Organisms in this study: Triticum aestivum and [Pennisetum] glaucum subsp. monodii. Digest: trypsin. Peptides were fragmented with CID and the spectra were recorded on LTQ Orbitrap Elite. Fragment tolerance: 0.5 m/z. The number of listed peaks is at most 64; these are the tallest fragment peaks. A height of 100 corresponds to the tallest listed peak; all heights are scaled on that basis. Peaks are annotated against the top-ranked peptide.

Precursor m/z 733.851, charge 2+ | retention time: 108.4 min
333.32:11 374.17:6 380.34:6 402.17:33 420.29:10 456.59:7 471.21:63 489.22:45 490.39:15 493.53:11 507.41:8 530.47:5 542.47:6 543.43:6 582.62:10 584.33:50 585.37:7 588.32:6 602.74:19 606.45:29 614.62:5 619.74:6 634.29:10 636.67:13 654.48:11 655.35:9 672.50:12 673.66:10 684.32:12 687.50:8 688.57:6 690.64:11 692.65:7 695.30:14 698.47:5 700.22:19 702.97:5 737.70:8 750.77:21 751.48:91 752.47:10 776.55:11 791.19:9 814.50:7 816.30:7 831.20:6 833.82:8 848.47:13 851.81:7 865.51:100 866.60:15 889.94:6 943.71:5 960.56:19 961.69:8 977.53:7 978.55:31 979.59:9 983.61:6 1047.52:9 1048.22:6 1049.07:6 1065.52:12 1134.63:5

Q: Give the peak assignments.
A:
y3+ +GTR	333.32
y4+ +S	420.29
y5+ +S	507.41
y6+ +F	654.48
y7+ +P	751.48
y8+ +N	865.51
y9+ +L	978.55
y10+ +S	1065.52
b3+ +(+42.01)-MDL	402.17
b4+ +S	489.22
b8+	960.56
b9+ +S	1047.52
b10+ +S	1134.63
y8-NH3+	848.47
b4-H2O+	471.21
b5-H2O+	584.33
b6-H2O+	698.47
a3+	374.17
b4+ isotope	490.39
b5-H2O+ isotope	585.37
y7+ isotope	752.47
y8+ isotope	866.60
y9+ isotope	979.59

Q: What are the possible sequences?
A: (+42.01)-MDLSLNPFSSGTR (very strong, 99%)

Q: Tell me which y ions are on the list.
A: y3, y4, y5, y6, y7, y8, y9 and y10.

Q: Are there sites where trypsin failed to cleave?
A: Missed sites: 0.

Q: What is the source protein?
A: AP-1 complex subunit gamma (LOC123169641, A0A3B6TKB7, Triticum aestivum), residues 1 to 13 (not unique: other genes encoding it, 7).

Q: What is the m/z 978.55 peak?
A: m/z: 978.55 | Ion: y9+ | Description: the last 9 residues (LNPFSSGTR), charge 1+